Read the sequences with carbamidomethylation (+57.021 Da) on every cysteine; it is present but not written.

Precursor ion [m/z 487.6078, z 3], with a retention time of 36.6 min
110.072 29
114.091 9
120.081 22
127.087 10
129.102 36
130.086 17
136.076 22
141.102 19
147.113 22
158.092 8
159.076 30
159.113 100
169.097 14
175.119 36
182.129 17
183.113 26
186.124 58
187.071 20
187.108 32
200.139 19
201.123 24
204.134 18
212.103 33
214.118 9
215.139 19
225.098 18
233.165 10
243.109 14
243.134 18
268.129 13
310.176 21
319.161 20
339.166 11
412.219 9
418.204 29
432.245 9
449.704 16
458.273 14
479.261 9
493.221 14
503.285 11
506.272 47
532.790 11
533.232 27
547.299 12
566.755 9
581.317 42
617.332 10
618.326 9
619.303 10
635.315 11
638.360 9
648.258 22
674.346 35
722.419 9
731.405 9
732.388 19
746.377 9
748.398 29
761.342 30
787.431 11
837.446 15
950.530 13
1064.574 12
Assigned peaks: 129.102: y1-H2O | 130.086: y1-NH3 | 136.076: Imm-Y | 147.113: y1 | 159.113: a2 | 169.097: b2-H2O | 187.108: b2 | 310.176: y2 | 532.790: y9²⁺ | 581.317: y10²⁺ | 722.419: y6 | 837.446: y7 | 950.530: y8 | 1064.574: y9
Possible sequences:
- SVIPNIDKNAVYK | 99%
Modifications: none
Theoretical neutral mass: 1459.8035 Da
Precursor mass error: -1.3 ppm
Share of listed intensity explained: 28%
Protein: A-kinase anchor protein 11 (AKAP11, Q9UKA4)
Position in protein: 956-968
Protein's organism: Homo sapiens
Measured neutral mass: 1459.802 Da
Stretches of unproven order: S1-V2, K8-V11
Likely co-fragmented peptide: NVLFSHLDDNER [z=3] - 175.119: y1 | 214.118: b2 | 418.204: y3 | 533.232: y4 | 648.258: y5 | 761.342: y6

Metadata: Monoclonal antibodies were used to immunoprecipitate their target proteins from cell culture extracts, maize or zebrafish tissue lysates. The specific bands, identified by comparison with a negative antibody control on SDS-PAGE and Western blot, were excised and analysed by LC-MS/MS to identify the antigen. Sample conditions: material: SDS-PAGE gel band of immunoprecipitate; treatment: immunoprecipitation with monoclonal antibody; extract: antibody pull-down, in-gel digest. Peptides were generated by digestion with trypsin. Acquired with HCD fragmentation.